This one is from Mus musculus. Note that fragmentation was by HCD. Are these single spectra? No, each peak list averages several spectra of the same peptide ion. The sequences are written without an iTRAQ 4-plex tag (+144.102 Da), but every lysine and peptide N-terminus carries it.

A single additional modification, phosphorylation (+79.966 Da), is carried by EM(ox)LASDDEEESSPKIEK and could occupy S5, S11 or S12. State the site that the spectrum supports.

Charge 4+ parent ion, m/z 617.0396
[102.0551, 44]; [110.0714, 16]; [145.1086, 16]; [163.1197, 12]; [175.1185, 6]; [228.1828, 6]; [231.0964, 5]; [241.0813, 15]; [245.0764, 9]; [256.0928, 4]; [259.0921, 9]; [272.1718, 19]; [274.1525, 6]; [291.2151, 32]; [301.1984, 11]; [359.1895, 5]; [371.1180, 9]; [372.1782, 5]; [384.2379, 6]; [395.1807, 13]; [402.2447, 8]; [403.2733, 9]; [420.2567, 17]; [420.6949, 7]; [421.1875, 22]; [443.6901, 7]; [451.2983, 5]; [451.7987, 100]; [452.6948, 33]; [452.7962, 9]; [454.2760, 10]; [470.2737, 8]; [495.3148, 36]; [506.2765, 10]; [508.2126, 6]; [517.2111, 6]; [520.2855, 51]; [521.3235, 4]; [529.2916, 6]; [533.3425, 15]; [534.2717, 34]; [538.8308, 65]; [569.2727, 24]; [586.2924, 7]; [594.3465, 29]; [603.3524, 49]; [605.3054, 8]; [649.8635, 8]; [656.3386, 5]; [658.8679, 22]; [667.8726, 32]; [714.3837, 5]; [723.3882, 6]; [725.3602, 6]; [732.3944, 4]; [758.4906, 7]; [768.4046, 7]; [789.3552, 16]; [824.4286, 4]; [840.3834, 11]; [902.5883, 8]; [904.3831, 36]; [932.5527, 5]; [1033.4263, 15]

Modified at S5: EM(ox)LAS(ph)DDEEESSPKIEK. Putting the modification on S5 matches y7^2 at 538.8308, y8^2 at 603.3524 and y9^2 at 667.8726; putting it on S11 does not. y6^2 at 495.3148, y7^2 at 538.8308 and y8^2 at 603.3524 can be matched with the modification on S5, but not with it on S12.

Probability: 0.99
Annotated peaks: 102.06: imm. E, 145.11: intact tag, 231.10: int. EE-CO, 241.08: int. EE-H2O, 245.08: int. DE, 259.09: int. EE, 274.15: b1, 291.22: y1, 402.24: y2-H2O, 403.27: y4^2, 420.26: y2, 421.19: b2, 451.80: y5^2, 470.27: b3-CH4SO, 495.31: y6^2, 506.28: a3, 533.34: y3, 534.27: b3, 538.83: y7^2, 594.35: y8-H2O^2, 603.35: y8^2, 605.31: b4, 658.87: y9-H2O^2, 667.87: y9^2, 723.39: y10-H2O^2, 732.39: y10^2, 789.36: b6-H3PO4, 902.59: y5, 904.38: b7-H3PO4, 1033.43: b8-H3PO4